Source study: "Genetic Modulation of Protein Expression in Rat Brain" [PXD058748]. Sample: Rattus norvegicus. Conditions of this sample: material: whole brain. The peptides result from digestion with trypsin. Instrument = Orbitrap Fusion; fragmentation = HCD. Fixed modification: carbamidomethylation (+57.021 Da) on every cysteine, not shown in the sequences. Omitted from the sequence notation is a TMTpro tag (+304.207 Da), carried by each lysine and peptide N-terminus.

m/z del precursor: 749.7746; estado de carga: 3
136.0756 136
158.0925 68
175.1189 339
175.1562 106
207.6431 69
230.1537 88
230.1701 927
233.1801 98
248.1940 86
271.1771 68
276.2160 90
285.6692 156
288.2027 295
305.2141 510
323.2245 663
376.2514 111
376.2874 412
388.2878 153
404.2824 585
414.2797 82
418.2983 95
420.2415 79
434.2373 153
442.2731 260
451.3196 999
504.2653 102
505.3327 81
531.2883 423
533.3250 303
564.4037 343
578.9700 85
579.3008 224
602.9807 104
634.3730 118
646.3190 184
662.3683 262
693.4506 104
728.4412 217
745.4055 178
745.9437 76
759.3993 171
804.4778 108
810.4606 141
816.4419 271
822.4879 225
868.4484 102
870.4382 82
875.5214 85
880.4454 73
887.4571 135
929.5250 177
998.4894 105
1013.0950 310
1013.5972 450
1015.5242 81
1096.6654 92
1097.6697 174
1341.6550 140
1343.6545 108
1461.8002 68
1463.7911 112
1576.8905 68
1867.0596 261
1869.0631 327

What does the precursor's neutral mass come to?
That works out to 2246.302 Da: (m/z − 1.00728) × 3.

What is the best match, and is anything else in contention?
* VEEM(ox)AIKEEIK 0.99

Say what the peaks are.
305.2141	cleaved tag
376.2874	a1
404.2824	b1
451.3196	y1
505.3327	a2
533.3250	b2
564.4037	y2
634.3730	a3
662.3683	b3
693.4506	y3
728.4412	precursor-CH4SO+++
745.4055	b4-CH4SO
804.4778	y4-H2O
816.4419	b5-CH4SO
822.4879	y4
880.4454	b5
929.5250	b6-CH4SO